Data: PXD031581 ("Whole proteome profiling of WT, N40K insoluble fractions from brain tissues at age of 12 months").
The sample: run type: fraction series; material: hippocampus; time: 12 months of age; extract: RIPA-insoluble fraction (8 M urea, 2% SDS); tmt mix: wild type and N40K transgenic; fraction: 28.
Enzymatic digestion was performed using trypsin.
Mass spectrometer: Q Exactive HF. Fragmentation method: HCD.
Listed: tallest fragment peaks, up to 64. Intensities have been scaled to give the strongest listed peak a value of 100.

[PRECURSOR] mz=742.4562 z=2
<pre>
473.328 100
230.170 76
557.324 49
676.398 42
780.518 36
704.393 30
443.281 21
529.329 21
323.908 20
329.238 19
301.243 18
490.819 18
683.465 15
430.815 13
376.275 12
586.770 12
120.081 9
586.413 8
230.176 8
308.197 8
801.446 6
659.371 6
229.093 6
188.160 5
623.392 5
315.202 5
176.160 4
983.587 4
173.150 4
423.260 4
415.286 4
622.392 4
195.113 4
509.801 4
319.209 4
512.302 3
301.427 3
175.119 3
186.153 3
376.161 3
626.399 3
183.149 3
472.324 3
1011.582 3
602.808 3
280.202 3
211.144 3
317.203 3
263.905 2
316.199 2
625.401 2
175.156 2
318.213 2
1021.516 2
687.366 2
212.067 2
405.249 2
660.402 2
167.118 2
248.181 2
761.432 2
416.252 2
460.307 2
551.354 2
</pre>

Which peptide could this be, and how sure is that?
1. [+229.1629]-VNNFPPLPK[+229.1629] - 0.99

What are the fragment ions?
120.081 imm(F)
167.118 int PP-CO
183.149 int PL-CO
195.113 int PP
211.144 int PL
229.093 int NN
230.170 whole tag
301.243 a1
308.197 int PPL
329.238 b1
376.161 int NNF
376.275 y1
405.249 int PPLP
415.286 a2
443.281 b2
473.328 y2
529.329 a3
557.324 b3
586.413 y3
676.398 a4
683.465 y4
687.366 b4-NH3
704.393 b4
780.518 y5
801.446 b5
983.587 a7
1011.582 b7

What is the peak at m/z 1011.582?
m/z 1011.582: b7, the first 7 residues (VNNFPPL), charge 1+.

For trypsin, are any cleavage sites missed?
There are none.

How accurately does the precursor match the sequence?
Computed m/z 742.4555, giving +1.0 ppm error.

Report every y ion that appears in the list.
y1, y2, y3, y4 and y5.